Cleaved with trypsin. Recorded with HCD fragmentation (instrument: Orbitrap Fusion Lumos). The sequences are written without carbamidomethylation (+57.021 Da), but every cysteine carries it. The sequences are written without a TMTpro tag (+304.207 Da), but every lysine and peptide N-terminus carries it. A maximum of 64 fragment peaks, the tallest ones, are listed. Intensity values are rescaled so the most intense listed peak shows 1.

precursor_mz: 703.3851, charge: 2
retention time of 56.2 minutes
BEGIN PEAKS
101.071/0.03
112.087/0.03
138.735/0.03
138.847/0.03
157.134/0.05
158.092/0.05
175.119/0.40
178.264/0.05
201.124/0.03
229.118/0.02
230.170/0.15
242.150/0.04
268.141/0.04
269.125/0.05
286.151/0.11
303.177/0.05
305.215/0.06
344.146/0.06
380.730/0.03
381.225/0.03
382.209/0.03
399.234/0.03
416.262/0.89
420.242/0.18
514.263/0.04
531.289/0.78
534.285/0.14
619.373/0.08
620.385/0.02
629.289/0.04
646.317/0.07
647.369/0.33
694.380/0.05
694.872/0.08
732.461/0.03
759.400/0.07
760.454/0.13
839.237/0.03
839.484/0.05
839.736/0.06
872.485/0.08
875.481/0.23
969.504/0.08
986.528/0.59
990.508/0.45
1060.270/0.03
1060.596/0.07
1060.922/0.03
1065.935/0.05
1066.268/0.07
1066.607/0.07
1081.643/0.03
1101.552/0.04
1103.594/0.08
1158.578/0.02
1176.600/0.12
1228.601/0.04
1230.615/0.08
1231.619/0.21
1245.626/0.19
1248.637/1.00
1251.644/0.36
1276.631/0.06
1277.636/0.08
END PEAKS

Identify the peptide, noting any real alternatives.
DNLIDDLQR
P(correct): 99%

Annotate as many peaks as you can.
{"416.26": "y_3", "531.29": "y_4", "986.53": "y_8", "990.51": "b_6", "175.12": "y_1", "647.37": "b_3", "875.48": "b_5", "420.24": "b_1", "534.29": "b_2", "760.45": "b_4", "286.15": "y_2-NH3", "969.50": "y_8-NH3", "619.37": "a_3", "872.49": "y_7", "694.87": "p-NH3^2", "1103.59": "b_7", "646.32": "y_5", "759.40": "y_6", "344.15": "int. IDD", "305.22": "cleaved tag", "303.18": "y_2", "158.09": "y_1-NH3", "694.38": "p-H2O^2", "514.26": "y_4-NH3", "629.29": "y_5-NH3", "242.15": "int. LQ", "101.07": "Q immonium", "399.23": "y_3-NH3", "732.46": "a_4", "112.09": "R-NH3 immonium", "201.12": "int. ID-CO", "229.12": "int. ID"}

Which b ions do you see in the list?
b1, b2, b3, b4, b5, b6 and b7.

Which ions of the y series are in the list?
y1, y2, y3, y4, y5, y6, y7 and y8.

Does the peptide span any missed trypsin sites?
None present.

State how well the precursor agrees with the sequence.
The calculated m/z is 703.3840, so the error is +1.6 ppm.